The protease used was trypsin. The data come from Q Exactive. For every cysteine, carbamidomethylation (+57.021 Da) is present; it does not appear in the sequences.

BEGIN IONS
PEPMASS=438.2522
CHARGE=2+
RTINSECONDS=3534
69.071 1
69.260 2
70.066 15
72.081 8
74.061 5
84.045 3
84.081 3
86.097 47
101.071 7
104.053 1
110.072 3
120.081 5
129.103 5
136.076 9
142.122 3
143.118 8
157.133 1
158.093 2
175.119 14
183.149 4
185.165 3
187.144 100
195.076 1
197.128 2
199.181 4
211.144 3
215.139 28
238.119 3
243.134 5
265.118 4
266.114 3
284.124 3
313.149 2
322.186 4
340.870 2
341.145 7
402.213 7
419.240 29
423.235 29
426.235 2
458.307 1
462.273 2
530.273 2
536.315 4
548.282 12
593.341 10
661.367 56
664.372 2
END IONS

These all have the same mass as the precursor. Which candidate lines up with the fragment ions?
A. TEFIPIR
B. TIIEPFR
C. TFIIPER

TIIEPFR (B).

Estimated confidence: 0.99
Peak labels:
a2 187.144
y5 661.367
imm(L/I) 86.097
y3 419.240
b2 215.139
imm(P) 70.066
y1 175.119
y4 548.282
y3-NH3 402.213
a1 74.061
IE internal 243.134
imm(F) 120.081
y2 322.186
imm(E-H2O) 84.045
y4-H2O 530.273
b2-H2O 197.128
y1-NH3 158.093